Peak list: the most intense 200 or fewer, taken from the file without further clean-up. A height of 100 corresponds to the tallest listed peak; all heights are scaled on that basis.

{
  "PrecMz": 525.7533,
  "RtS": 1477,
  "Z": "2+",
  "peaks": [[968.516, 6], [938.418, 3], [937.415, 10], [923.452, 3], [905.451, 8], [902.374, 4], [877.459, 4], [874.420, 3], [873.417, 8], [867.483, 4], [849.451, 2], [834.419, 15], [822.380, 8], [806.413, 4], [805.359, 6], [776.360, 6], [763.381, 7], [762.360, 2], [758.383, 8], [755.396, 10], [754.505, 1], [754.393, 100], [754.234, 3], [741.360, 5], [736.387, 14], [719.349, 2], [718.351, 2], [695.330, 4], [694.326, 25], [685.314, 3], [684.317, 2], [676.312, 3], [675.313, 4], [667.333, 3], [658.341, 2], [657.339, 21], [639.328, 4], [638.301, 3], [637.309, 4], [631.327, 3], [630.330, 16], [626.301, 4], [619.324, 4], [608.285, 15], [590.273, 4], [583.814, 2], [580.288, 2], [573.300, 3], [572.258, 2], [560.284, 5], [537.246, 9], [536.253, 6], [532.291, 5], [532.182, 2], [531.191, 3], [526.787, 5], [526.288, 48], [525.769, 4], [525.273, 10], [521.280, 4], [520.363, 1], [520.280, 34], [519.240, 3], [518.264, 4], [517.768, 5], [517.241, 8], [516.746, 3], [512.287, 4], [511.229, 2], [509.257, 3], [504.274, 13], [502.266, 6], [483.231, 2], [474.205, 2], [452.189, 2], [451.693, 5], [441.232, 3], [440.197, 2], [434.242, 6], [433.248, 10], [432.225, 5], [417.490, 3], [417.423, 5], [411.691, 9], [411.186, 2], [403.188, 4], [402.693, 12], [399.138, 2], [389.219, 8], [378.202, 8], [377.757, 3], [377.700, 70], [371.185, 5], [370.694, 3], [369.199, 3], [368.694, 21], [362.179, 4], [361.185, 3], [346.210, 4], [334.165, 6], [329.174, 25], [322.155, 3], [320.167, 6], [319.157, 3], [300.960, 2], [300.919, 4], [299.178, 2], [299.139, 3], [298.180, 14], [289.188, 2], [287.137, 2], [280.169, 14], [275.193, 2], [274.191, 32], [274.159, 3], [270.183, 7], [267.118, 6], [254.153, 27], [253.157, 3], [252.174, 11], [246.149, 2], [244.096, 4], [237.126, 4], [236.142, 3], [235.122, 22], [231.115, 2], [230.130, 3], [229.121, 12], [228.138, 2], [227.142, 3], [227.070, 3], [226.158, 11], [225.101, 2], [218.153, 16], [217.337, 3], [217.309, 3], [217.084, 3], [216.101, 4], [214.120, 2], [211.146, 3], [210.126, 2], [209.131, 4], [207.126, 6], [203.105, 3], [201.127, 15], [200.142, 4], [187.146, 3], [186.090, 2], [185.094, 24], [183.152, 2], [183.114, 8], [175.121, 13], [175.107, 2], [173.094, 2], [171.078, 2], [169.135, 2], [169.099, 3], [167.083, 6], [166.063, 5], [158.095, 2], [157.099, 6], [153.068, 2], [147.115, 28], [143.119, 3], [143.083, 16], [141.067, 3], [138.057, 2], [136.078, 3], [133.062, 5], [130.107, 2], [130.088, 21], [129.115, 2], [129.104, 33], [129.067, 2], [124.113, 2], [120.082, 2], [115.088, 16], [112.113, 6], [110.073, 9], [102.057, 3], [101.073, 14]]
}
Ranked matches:
- LDQGTM(ox)DVR [99%]
PTMs: oxidation on M6
Molecular formula: C41H71N13O17S
Cleavages seen: 8 of 8
Observed mass: 1049.492 Da
Order not shown by the fragments: none
Annotated peaks: 101.07 -> imm(Q), 129.12 -> imm(R), 158.10 -> y1-NH3, 175.12 -> y1, 201.13 -> a2, 229.12 -> b2, 274.19 -> y2, 275.19 -> y2 isotope, 319.16 -> y5^2, 389.22 -> y3, 402.69 -> y7-H2O^2, 403.19 -> y7-NH3^2, 411.69 -> y7^2, 516.75 -> precursor-H2O^2, 517.24 -> precursor-NH3^2, 536.25 -> y4, 630.33 -> y6-CH4SO, 637.31 -> y5, 694.33 -> y6, 695.33 -> y6 isotope, 758.38 -> y7-CH4SO, 805.36 -> y7-NH3, 822.38 -> y7, 873.42 -> y8-CH4SO, 874.42 -> y8-CH4SO isotope, 937.42 -> y8, 938.42 -> y8 isotope

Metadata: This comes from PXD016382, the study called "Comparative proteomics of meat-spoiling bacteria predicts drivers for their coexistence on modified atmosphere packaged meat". The proteins had been digested by trypsin. Instrument used: Q Exactive HF-X. Fragmentation used: HCD.